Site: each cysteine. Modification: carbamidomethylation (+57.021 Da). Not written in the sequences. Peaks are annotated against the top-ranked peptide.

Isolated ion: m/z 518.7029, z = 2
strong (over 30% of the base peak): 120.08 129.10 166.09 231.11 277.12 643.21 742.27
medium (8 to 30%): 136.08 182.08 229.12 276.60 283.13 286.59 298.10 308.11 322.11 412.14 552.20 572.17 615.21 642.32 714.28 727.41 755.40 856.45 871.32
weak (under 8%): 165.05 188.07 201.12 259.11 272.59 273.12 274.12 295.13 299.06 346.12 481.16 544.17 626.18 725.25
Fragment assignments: imm(F) = 120.08; y1 = 166.09; int. VE-CO = 201.12; int. VE = 229.12; y2-H2O = 277.12; b4++ = 286.59; y2 = 295.13; b2 = 298.10; b5++ = 322.11; int. NCA = 346.12; b3 = 412.14; a4 = 544.17; b4 = 572.17; a5 = 615.21; b5-NH3 = 626.18; b5 = 643.21; a6 = 714.28; b6-NH3 = 725.25; b6 = 742.27; b7 = 871.32
Rank 1: CHNCAVEF [0.99]
Modified residues: only the fixed ones; Formula: C42H61N13O14S2; Matched intensity: 70%; Cleavages seen: 6 of 7; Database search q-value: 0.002; Protein's organism: Homo sapiens; Observed mass: 1035.391 Da; Stretches of unproven order: C1-H2

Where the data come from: Sample from Homo sapiens. Conditions of this sample: strain: HEK 293T; extract: chymotrypsin digest. The digesting enzyme was chymotrypsin. Fragmentation was carried out by HCD, with Q Exactive as the instrument.